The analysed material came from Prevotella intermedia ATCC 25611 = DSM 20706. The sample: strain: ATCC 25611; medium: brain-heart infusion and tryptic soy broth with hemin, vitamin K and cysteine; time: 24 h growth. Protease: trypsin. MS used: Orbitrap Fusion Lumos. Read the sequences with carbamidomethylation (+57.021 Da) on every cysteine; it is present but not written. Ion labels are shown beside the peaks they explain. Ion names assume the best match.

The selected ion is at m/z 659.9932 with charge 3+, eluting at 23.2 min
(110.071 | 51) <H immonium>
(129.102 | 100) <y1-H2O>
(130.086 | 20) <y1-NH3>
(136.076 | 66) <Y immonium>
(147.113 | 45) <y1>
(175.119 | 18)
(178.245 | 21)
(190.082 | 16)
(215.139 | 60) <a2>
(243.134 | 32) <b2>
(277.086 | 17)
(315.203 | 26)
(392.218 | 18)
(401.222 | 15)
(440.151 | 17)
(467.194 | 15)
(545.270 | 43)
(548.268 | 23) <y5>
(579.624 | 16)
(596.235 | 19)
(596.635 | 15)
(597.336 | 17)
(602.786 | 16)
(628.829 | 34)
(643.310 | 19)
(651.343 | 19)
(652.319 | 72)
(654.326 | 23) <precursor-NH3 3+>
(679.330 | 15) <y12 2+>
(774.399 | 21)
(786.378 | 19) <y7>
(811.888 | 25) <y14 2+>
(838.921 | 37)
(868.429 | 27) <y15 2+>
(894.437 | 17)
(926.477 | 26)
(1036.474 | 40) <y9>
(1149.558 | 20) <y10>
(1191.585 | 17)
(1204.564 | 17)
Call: EIIHQAHLSYTHNASEK
Estimated probability: 0.90
Mods: none
Calculated mass: 1976.9704 Da
Intensity explained: 50%
Bond coverage: 8 of 16
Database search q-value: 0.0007
Measured neutral mass: 1976.958 Da
Order not fixed by the main ion series: E1-I2, H4-Q5, A6-H7, S9-Y10, T11-H12, N13-E16